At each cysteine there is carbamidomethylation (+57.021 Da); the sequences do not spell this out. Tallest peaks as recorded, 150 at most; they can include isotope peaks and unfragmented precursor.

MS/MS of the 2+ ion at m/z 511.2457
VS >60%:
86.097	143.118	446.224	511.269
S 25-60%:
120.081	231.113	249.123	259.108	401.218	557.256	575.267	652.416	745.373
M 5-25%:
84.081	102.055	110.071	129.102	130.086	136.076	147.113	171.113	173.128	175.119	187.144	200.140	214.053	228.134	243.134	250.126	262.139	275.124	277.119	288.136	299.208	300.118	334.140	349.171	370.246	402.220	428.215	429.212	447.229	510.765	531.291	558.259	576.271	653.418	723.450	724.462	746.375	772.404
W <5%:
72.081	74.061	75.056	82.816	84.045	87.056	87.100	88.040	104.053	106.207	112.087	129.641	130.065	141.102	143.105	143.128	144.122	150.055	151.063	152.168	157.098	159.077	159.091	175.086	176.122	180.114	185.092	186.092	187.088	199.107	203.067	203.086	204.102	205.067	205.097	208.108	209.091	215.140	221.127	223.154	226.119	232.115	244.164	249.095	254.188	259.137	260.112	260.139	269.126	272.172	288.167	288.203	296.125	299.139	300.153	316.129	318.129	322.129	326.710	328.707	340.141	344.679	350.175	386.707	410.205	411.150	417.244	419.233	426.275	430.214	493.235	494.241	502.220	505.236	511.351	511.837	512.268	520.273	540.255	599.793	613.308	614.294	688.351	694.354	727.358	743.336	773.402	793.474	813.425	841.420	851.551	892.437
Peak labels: 147.113 -> y1; 262.139 -> y2; 349.171 -> y3; 446.224 -> y4; 575.267 -> y5; 288.136 -> y5^2; 688.351 -> y6; 344.679 -> y6^2; 745.373 -> y7; 892.437 -> y8; 277.119 -> b2; 334.140 -> b3; 129.102 -> y1-H2O; 130.086 -> y1-NH3; 428.215 -> y4-H2O; 557.256 -> y5-H2O; 727.358 -> y7-H2O; 259.108 -> b2-H2O; 316.129 -> b3-H2O; 429.212 -> b4-H2O; 102.055 -> a1; 249.123 -> a2; 143.118 -> internal-GI-CO; 157.098 -> internal-PS-CO; 171.113 -> internal-GI; 185.092 -> internal-PS; 203.067 -> internal-SD; 205.097 -> internal-FG; 215.140 -> internal-IE-CO; 243.134 -> internal-IE; 300.118 -> internal-PSD; 300.153 -> internal-GIE; 84.045 -> Imm-E-H2O; 84.081 -> Imm-K-NH3; 86.097 -> Imm-L/I; 88.040 -> Imm-D; 120.081 -> Imm-F; 87.100 -> Imm-L/I isotope; 144.122 -> internal-GI-CO isotope; 250.126 -> a2 isotope; 260.112 -> b2-H2O isotope; 350.175 -> y3 isotope; 430.214 -> b4-H2O isotope; 447.229 -> y4 isotope; 558.259 -> y5-H2O isotope; 576.271 -> y5 isotope; 746.375 -> y7 isotope
ID: EFGIEPSDK
ID confidence: 99%
Precursor error: +0.4 ppm | Explained intensity: 60% | Bond coverage: 8 of 8 | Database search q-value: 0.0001 | Protein match: Proline dehydrogenase (PSYICH_LOCUS14308, A0A9P0D8L2) | Location: 531-539 | Neutral mass: 1020.477 Da

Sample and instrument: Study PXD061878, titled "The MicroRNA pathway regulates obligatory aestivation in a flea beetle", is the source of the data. Biological source: Psylliodes chrysocephalus. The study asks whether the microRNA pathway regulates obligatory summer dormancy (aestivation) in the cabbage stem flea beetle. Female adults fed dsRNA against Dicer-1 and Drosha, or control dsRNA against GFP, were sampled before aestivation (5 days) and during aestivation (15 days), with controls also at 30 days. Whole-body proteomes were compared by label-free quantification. Sample details: material: whole body, adult females (pool of 4). The enzyme used for digestion was trypsin. Instrument: Q Exactive, HCD.